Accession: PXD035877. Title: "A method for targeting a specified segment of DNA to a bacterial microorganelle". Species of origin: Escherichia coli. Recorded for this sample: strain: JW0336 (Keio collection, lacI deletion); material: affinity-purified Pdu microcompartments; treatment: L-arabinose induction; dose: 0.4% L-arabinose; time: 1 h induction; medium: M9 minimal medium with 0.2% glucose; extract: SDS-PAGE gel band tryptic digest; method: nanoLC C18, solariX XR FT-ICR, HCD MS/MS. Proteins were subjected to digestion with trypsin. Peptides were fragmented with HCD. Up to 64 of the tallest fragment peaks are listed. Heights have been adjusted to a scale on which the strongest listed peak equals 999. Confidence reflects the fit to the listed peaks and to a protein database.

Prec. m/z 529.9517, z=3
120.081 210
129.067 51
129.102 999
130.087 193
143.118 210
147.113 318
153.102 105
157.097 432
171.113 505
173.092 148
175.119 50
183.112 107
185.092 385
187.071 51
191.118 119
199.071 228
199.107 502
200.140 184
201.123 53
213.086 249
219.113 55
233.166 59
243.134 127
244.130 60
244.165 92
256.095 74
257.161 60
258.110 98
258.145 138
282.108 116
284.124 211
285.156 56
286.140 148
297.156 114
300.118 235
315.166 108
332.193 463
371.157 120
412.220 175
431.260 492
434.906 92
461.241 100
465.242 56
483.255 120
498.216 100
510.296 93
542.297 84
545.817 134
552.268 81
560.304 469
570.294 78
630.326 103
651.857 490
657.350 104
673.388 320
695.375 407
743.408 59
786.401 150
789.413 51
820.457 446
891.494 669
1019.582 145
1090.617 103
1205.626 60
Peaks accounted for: 147.113 y1, 332.193 y3, 431.260 y4, 560.304 y5, 673.388 y6, 820.457 y7, 891.494 y8, 1019.582 y9, 510.296 y9^2, 1090.617 y10, 545.817 y10^2, 651.857 y12^2, 434.906 y12^3, 695.375 y13^2, 199.107 b2, 286.140 b3, 498.216 b5, 129.102 y1-H2O, 130.087 y1-NH3, 257.161 y2-H2O, 315.166 y3-NH3, 542.297 y5-H2O, 570.294 b11-H2O^2, 171.113 a2, 258.145 a3, 157.097 internal VG, 185.092 internal PS, 187.071 internal DA, 191.118 internal AF-CO, 200.140 internal AK, 213.086 internal PD, 219.113 internal AF, 243.134 internal IE, 282.108 internal SPD-H2O, 284.124 internal PDA, 285.156 internal VGQ, 300.118 internal SPD, 371.157 internal SPDA, 412.220 internal PDAK, 461.241 internal AFIE, 483.255 internal PDAKA, 630.326 internal PDAKAF, 120.081 Imm-F
Sequence: TPSPDAKAFIEVGQK (near certain, 99%)
Mods: none | Molecular formula: C71H114N18O23 | Monoisotopic mass: 1586.8304 Da | Error: +1.8 ppm | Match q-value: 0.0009 | From protein: Biotin carboxyl carrier protein of acetyl-CoA carboxylase (accB, P0ABE0) | Protein positions: 94-108 | Taxon: Escherichia coli | Measured neutral mass: 1586.833 Da